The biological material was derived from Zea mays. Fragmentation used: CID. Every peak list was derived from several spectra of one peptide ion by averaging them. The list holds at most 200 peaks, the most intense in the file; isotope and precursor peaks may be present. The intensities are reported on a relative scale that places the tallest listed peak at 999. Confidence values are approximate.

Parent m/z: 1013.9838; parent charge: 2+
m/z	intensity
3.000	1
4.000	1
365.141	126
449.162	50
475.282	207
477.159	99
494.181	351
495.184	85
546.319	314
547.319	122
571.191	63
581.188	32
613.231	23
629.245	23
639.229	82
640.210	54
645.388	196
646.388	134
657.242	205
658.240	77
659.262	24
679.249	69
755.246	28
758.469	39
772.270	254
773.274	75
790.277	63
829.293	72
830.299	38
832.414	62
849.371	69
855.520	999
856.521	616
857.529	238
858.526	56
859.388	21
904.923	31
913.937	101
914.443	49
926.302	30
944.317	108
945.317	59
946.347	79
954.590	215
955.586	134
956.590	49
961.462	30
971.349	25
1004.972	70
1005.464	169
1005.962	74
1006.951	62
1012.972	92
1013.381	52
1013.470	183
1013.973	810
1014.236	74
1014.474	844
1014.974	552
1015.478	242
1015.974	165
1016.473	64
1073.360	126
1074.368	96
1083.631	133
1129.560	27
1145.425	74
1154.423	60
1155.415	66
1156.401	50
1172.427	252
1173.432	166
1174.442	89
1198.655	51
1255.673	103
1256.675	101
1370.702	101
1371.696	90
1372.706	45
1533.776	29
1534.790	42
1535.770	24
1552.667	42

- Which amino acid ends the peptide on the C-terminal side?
  Residue: lysine (K).

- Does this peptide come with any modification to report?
  Modifications to report: none.

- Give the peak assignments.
  365.141	b3
475.282	y5
477.159	b4-17
494.181	b4
495.184	b4 M+1
546.319	y6
547.319	y6 M+1
571.191	int. YEYD
629.245	a5
639.229	b5-18
640.210	b5-17
645.388	y7
646.388	y7 M+1
657.242	b5
658.240	b5 M+1
755.246	b6-17
758.469	y8
772.270	b6
773.274	b6 M+1
829.293	b7
830.299	b7 M+1
855.520	y9
856.521	y9 M+1
857.529	y9 M+2
858.526	y9 M+3
904.923	y17-17(2+)
926.302	b8-18
944.317	b8
945.317	b8 M+1
954.590	y10
955.586	y10 M+1
956.590	y10 M+2
961.462	y18-18(2+)
1004.972	precursor-18(2+)
1005.464	precursor-17(2+)
1005.962	precursor-17(2+) M+1
1013.973	precursor(2+)
1014.474	precursor(2+) M+1
1014.974	precursor(2+) M+2
1015.478	precursor(2+) M+3
1073.360	b9
1074.368	b9 M+1
1083.631	y11
1154.423	b10-18
1155.415	b10-18 M+1
1156.401	b10-18 M+2
1172.427	b10
1173.432	b10 M+1
1174.442	b10 M+2
1198.655	y12
1255.673	y13
1256.675	y13 M+1
1370.702	y14
1371.696	y14 M+1
1372.706	y14 M+2
1533.776	y15
1534.790	y15 M+1
1535.770	y15 M+2
1552.667	b14

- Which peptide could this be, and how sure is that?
  SNYEYDGDEVPIVAGSALK (0.99)